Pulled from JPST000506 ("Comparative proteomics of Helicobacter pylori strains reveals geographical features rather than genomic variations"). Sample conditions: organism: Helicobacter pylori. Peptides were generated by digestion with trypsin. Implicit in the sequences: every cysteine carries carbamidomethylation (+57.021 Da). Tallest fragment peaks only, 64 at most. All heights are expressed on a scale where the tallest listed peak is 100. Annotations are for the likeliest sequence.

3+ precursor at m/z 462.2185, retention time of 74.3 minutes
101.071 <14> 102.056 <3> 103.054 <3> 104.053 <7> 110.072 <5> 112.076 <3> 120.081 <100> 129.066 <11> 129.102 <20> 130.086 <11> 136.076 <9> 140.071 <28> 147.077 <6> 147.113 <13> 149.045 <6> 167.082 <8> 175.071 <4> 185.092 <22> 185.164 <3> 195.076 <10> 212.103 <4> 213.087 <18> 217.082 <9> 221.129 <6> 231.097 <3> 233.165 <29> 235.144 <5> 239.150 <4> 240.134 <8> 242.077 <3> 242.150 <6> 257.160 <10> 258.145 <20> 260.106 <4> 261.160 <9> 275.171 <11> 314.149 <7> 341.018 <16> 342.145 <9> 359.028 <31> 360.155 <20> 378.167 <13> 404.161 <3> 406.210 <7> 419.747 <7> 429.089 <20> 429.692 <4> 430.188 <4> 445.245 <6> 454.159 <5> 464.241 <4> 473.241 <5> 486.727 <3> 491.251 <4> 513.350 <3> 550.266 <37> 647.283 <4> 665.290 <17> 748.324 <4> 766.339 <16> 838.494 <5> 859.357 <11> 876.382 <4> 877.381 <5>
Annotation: y1 +K (147.113) | y2 +Q (275.171) | y3 +M (406.210) | y5 +SG (550.266) | y6 +D (665.290) | y7 +T (766.339) | b2 +ET (231.097) | b3 +F (378.167) | b4 +L (491.251) | y1-18 (129.102) | y1-17 (130.086) | y2-18 (257.160) | y2-17 (258.145) | y6-18 (647.283) | y7-18 (748.324) | y8-18 (876.382) | y8-17 (877.381) | b2-18 (213.087) | b3-18 (360.155) | b4-18 (473.241) | a1 (102.056) | int. TD (217.082) | int. FL-28 (233.165) | int. LQ (242.150) | int. MQ (260.106) | int. FL (261.160) | int. SGMQ (404.161) | imm. Q (101.071) | imm. M (104.053) | imm. F (120.081)
Best hit: ETFLQTDSGMQK
Reliability: 99%
Chemical formula: C58H93N15O22S
Calculated monoisotopic mass: 1383.6340 Da
Error: -0.3 ppm
Explained intensity: 60%
Bonds covered: 9 of 11
Precursor neutral mass: 1383.634 Da
Residues whose order the peaks leave open: E1-T2, S8-G9